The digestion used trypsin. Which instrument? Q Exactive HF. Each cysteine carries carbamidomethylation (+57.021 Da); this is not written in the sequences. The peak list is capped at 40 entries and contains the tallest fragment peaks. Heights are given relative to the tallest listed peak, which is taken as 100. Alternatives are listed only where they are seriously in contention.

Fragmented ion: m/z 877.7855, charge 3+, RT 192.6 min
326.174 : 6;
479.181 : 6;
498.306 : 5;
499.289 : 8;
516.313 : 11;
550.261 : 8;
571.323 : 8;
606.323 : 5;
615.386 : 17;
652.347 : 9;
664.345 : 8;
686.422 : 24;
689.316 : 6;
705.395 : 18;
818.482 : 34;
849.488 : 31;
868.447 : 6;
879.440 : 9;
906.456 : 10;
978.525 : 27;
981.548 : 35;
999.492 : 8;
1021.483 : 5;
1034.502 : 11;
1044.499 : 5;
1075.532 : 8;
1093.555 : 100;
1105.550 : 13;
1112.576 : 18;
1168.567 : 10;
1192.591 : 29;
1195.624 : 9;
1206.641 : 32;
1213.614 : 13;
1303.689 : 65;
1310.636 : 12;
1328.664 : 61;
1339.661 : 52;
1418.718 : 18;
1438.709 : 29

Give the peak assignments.
y4	516.313
y5	615.386
y6	686.422
y7	849.488
y8	978.525
y9	1093.555
y10	1206.641
y11	1303.689
y11^2	652.347
y12	1418.718
b5	606.323
b6	705.395
b7	818.482
b8	981.548
b9	1112.576
b10	1213.614
b11	1328.664
y4-18	498.306
y4-17	499.289
y9-18	1075.532
b10-18	1195.624
b11-18	1310.636
internal-DPI	326.174
internal-DEYA	479.181
internal-PIDEYA	689.316

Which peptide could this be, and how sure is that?
KKGYEVIYMTDPIDEYAVQQLK
Confidence in the match: 0.99
Likely also present: SQVVFSAEELIYPDR (2+), giving y4 550.261, y9 1105.550, y10 1192.591, y11 1339.661